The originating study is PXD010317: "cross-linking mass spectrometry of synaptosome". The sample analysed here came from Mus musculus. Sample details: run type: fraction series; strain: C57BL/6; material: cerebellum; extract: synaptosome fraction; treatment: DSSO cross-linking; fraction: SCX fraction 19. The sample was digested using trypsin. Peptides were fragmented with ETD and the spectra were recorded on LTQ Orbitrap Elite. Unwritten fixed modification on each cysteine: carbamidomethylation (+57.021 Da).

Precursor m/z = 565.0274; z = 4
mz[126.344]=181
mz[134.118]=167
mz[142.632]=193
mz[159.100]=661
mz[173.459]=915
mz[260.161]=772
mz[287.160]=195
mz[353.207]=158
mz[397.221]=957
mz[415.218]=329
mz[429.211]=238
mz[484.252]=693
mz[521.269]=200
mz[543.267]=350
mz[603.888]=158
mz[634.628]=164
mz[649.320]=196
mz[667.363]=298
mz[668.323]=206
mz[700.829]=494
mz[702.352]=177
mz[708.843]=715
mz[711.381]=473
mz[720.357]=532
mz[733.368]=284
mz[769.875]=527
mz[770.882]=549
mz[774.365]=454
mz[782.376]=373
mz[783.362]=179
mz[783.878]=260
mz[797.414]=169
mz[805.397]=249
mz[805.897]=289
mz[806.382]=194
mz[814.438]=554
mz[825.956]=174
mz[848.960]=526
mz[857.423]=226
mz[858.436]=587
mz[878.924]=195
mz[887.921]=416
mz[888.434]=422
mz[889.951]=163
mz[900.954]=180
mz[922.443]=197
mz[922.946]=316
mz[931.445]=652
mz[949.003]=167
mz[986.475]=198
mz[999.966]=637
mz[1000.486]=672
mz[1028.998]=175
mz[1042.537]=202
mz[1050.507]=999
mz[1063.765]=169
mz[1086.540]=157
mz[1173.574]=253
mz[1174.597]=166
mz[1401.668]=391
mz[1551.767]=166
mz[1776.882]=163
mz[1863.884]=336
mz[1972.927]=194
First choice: EIHSNIFSPMDIHAFSQQR
ID confidence: 99%
Other candidates: none
Mods: none
Chemical formula: C99H149N29O30S
Precursor mass error: +2.6 ppm
Intensity explained: 54%
Bond coverage: 14 of 18
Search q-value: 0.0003
Measured neutral mass: 2256.080 Da
What each peak is: c18^2+ = 1050.507, c3 = 397.221, c2 = 260.161, c4 = 484.252, z1 = 159.100, z16^2+ = 931.445, z17^2+ = 999.966, z6 = 720.357, c13^2+ = 769.875, z12^2+ = 700.829, c6 = 711.381, z13^2+ = 774.365, z15^2+ = 887.921, z12+H = 1401.668, z9^2+ = 543.267, z3 = 415.218, c16^2+ iso1 = 922.946, c14^2+ iso1 = 805.897, c10 = 1173.574, c14^2+ = 805.397, z7^2+ = 429.211, z7 = 857.423, c9 = 1042.537, c17^2+ = 986.475, c16^2+ = 922.443, z5 = 649.320, z2 = 287.160, c15^2+ = 878.924, z9+H = 1086.540